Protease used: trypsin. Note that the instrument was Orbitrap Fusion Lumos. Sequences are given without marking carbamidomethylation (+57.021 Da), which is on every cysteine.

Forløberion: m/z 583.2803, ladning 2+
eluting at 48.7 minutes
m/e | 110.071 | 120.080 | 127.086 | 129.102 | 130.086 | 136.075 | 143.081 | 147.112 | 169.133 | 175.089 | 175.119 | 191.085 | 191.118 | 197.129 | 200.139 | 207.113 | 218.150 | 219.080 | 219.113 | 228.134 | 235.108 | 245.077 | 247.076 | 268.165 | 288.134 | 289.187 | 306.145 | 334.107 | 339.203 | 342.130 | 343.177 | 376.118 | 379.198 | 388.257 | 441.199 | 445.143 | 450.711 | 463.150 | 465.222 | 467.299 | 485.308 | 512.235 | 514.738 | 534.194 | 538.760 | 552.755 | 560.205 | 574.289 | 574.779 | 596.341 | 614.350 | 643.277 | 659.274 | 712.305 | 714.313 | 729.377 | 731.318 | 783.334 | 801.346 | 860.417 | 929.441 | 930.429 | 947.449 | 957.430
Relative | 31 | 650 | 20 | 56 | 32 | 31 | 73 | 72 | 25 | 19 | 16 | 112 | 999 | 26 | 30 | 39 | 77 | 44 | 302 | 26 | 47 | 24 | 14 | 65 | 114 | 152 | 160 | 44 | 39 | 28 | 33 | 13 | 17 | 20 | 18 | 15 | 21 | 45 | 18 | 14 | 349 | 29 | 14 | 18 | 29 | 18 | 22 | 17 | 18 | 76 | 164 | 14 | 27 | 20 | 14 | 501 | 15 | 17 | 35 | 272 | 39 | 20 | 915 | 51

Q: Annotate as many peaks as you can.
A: 147.11 [y1 +K]; 218.15 [y2 +A]; 289.19 [y3 +A]; 388.26 [y4 +V]; 485.31 [y5 +P]; 614.35 [y6 +E]; 729.38 [y7 +D]; 860.42 [y8 +M]; 947.45 [y9 +S]; 219.11 [b2 +AF]; 306.15 [b3 +S]; 129.10 [y1-18]; 130.09 [y1-17]; 200.14 [y2-18]; 596.34 [y6-18]; 929.44 [y9-18]; 930.43 [y9-17]; 465.22 [y9-18^2]; 538.76 [y10-18^2]; 288.13 [b3-18]; 191.12 [a2]; 143.08 [internal AA]; 169.13 [internal PV-28]; 191.09 [internal SM-28]; 197.13 [internal PV]; 207.11 [internal FS-28]; 219.08 [internal SM]; 235.11 [internal FS]; 245.08 [internal DE]; 247.08 [internal MD]; 268.17 [internal PVA]; 334.11 [internal SMD]; 339.20 [internal PVAA]; 342.13 [internal DEP]; 376.12 [internal MDE]; 441.20 [internal DEPV]; 463.15 [internal SMDE]; 120.08 [imm(F)]

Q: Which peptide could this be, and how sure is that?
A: AFSMDEPVAAK 0.99